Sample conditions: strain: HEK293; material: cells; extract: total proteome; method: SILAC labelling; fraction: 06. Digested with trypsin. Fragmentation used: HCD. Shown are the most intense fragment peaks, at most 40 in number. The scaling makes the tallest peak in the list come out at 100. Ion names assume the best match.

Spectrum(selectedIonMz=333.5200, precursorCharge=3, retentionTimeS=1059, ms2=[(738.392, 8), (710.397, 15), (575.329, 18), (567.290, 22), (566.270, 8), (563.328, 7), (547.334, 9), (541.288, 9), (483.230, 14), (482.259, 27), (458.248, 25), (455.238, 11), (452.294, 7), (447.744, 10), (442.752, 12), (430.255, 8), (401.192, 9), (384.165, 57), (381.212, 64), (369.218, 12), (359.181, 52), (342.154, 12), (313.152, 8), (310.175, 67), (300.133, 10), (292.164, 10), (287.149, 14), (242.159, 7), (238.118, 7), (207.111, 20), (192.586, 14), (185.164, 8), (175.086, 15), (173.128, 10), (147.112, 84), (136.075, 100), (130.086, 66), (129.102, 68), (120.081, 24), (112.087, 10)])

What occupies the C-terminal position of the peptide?
Lysine [K].

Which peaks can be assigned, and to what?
[(147.112, "y1"), (310.175, "y2"), (381.212, "y3"), (482.259, "y4"), (369.218, "y6^2"), (442.752, "y7^2"), (129.102, "y1-18"), (130.086, "y1-17"), (292.164, "y2-18"), (401.192, "b3-17"), (112.087, "Imm-R-17"), (120.081, "Imm-F"), (136.075, "Imm-Y")]

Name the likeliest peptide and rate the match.
1. NFRVTAYK (confidence 0.90)

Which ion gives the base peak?
You are looking at Imm-Y at m/z 136.075, which corresponds to the immonium ion of tyrosine.